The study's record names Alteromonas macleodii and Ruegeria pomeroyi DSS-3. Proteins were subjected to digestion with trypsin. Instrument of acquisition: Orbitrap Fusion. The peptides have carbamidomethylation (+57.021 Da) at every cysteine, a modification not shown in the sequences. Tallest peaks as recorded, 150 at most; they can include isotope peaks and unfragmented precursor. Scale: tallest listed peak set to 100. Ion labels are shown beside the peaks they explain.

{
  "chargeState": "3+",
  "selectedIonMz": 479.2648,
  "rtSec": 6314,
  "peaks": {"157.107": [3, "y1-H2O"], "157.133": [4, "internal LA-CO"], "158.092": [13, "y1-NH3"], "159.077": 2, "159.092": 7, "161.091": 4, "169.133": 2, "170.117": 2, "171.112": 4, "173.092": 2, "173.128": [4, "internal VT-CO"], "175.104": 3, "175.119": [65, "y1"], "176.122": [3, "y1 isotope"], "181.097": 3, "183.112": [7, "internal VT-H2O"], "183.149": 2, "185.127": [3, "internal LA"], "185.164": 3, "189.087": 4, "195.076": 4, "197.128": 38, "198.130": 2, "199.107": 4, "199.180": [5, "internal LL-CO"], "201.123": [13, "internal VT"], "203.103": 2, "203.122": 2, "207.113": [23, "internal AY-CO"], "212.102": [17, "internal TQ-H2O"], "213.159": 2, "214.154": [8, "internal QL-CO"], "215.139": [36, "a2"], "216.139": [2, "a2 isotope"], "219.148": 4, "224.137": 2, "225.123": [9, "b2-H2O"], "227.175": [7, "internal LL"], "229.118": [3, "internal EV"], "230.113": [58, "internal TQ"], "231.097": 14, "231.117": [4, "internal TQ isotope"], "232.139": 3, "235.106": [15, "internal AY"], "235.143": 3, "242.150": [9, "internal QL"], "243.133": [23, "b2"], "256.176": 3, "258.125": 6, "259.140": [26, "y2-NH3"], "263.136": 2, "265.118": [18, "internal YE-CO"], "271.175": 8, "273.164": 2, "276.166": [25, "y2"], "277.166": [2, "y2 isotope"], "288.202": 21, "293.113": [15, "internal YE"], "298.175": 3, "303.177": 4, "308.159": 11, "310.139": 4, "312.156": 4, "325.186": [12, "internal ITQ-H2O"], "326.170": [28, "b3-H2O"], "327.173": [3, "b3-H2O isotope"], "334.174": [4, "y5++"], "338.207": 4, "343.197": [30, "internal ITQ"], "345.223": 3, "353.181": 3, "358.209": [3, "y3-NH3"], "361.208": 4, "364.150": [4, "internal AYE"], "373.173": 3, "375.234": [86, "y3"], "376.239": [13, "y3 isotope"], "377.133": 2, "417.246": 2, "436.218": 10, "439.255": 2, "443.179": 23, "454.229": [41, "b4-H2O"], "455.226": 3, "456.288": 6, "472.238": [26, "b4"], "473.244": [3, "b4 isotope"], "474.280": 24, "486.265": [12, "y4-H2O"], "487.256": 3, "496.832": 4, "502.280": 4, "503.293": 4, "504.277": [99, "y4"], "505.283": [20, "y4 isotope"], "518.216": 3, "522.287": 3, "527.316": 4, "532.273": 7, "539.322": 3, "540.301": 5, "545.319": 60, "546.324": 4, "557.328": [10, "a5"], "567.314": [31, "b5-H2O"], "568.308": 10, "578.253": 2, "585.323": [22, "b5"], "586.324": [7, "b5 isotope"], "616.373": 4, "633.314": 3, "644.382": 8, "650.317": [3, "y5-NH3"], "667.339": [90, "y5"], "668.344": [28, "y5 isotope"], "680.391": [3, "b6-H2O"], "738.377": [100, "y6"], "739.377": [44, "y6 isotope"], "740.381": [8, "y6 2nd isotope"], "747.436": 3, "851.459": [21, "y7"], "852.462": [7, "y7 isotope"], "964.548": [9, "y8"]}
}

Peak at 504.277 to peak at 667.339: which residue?
The match is tyrosine (Y): gap 163.062, residue mass 163.063.

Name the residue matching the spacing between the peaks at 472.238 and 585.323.
Gap: 113.085 | Match: leucine or isoleucine (L/I) | Residue mass: 113.084

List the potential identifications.
EITQLLAYEVTR (secure, 99%)

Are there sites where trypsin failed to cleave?
No, none.

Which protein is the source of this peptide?
Uracil phosphoribosyltransferase (upp, Q5LPC2, Ruegeria pomeroyi), residues 36 to 47.